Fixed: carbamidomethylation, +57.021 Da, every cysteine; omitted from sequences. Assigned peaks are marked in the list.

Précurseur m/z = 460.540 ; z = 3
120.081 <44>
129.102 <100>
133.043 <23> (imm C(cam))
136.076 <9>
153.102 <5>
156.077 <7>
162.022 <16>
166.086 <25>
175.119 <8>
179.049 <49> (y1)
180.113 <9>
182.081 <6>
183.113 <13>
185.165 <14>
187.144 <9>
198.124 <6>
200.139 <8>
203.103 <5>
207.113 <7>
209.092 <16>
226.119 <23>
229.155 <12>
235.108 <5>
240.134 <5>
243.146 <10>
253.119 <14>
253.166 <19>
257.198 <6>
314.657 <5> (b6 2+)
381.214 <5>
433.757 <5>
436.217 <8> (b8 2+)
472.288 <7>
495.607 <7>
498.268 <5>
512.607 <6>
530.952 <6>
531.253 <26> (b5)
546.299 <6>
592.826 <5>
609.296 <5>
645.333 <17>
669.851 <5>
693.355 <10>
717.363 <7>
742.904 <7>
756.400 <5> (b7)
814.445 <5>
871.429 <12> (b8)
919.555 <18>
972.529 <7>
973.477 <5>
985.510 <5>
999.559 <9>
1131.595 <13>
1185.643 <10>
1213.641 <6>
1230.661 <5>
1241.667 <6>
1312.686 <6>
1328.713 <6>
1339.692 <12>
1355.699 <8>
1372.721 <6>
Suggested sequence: DTRSAPKDACVC (0.90)
Formula: C53H90N18O21S2
Share of listed intensity explained: 17%
Bonds covered: 5 of 11
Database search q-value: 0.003
Measured neutral mass: 1378.598 Da
Specificity: one end was not made by the enzyme

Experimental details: This sample is of Caenorhabditis elegans origin. Sample details: strain: syp-4::ha(ie29); gfp::cosa-1(meIs8); genotype: HA-tagged SYP-4, GFP-tagged COSA-1; material: meiotic nuclei from germline; time: young adult (48 hours after L1); medium: peptone-enriched nematode growth medium with E. coli OP50; treatment: bait: anti-HA antibody (SYP-4::HA); extract: anti-HA immunoprecipitation, in-gel digestion. Digestion of the proteins employed chymotrypsin.